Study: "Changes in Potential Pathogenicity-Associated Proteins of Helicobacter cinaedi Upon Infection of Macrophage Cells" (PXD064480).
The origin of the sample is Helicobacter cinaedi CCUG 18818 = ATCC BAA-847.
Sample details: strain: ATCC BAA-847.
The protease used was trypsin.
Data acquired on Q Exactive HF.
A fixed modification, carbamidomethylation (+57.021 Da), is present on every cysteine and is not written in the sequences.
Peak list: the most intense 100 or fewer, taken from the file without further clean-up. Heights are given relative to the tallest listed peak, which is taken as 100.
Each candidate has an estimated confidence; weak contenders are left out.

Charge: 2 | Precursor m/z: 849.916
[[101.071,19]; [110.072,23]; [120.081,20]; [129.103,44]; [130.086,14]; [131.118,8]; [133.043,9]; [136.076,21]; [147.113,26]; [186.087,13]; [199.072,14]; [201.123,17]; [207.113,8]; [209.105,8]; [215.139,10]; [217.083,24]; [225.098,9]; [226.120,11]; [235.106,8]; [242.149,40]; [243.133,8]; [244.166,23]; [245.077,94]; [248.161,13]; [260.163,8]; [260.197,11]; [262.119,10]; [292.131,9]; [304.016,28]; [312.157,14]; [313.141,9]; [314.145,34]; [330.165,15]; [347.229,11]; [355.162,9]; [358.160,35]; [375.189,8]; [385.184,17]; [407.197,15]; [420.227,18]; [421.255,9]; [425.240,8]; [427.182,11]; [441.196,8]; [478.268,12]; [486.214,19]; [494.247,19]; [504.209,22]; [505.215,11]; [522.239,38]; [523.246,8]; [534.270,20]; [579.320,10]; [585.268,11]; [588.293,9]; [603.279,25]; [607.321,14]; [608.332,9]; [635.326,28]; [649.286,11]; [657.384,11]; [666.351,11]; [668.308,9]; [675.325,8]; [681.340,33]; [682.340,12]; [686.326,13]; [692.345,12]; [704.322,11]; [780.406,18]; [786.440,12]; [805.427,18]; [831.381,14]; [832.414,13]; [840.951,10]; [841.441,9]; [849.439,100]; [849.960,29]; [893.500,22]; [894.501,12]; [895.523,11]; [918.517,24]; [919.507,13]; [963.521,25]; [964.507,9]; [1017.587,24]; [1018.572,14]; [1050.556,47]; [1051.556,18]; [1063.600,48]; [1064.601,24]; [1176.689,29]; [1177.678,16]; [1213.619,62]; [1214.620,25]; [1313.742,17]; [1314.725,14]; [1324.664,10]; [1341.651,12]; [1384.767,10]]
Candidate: N[Deamidated]ELQYSLPSSTMVTK 99%
Elemental formula: C73H119N17O27S
Bonds covered: 11 of 14
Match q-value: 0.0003
Organism: Helicobacter cinaedi
Precursor neutral mass: 1697.817 Da
Residues the ladder does not order: N1-E2, L7-S9
Annotated peaks:
Q immonium: 101.071
y1-H2O: 129.103
y1-NH3: 130.086
Y immonium: 136.076
y1: 147.113
a2: 217.083
b2: 245.077
y2: 248.161
a3: 330.165
y3: 347.229
b3: 358.160
y4: 478.268
b4: 486.214
internal-PSSTM: 504.209
internal-PSSTM 13C: 505.215
y5: 579.320
internal-PSSTMV: 603.279
y11 2+: 607.321
b5: 649.286
y6: 666.351
b7-H2O: 831.381
y8-H2O: 832.414
y9: 963.521
y10: 1050.556
y10 13C: 1051.556
y11: 1213.619
y11 13C: 1214.620
y12-NH3: 1324.664
y12: 1341.651